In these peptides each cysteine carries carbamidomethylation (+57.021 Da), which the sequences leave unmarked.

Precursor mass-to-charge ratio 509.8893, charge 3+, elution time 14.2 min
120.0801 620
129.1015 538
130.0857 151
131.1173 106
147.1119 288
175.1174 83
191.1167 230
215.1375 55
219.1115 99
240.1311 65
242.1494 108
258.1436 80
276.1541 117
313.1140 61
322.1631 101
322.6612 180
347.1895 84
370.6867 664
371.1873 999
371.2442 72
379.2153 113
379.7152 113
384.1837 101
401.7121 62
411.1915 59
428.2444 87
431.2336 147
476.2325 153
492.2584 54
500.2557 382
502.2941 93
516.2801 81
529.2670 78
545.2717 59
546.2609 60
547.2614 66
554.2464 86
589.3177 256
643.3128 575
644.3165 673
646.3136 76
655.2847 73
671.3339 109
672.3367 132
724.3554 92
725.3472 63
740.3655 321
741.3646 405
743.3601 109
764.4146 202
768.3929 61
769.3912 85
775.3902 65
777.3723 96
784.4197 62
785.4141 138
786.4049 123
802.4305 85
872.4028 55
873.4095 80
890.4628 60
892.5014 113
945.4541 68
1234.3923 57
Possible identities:
- FASDSM(+15.99)CALHGSTK (good)
PTMs: oxidation on M6
Molecular formula: C62H98N18O23S2
Theoretical neutral mass: 1526.6494 Da
Precursor error: -2.2 ppm
Backbone bonds with an ion: 5 of 13
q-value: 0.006
Protein match: WD_REPEATS_REGION domain-containing protein (swd-2.2, Q18403)
Species: Caenorhabditis elegans
Labelled peaks:
immonium F	120.0801
y1-H2O	129.1015
y1-NH3	130.0857
y1	147.1119
a2	191.1167
b2	219.1115
y5	529.2670
y10(2+)	554.2464
y12(2+)	655.2847
y8	873.4095

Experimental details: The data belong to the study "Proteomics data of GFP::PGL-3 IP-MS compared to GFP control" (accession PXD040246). The material is from Caenorhabditis elegans. The peptides result from digestion with trypsin. Run on Orbitrap Exploris 480, fragmented with HCD.